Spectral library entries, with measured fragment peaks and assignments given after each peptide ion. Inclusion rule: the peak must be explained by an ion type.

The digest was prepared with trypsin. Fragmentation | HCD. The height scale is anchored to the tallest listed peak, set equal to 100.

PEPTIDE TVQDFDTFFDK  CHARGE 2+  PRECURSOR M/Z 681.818
147.112 15 y1
173.129 100 a2
201.124 76 b2
262.138 16 y2
409.210 23 y3
556.280 19 y4
657.313 26 y5
1034.446 28 y8
1145.479 36 y9-NH3
Reliability: 99%

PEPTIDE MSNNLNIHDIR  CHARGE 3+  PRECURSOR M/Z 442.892
175.119 30 y1
191.086 19 a2
270.649 10 y4++
288.203 100 y2
316.125 13 internal SNN
403.230 13 y3
540.290 55 y4
653.377 15 y5
767.423 49 y6
880.493 14 y7
994.536 14 y8
Reliability: 99%

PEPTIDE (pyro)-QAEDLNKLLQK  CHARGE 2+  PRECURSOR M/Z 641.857
147.113 100 y1
183.078 28 b2
242.151 26 internal LQ
245.078 24 internal ED
258.147 39 y2-NH3
275.171 44 y2
388.254 29 y3
427.146 84 b4
428.780 24 y7++
501.341 30 y4
633.332 29 p-NH3++
743.475 29 y6
895.446 60 b8
Reliability: 99%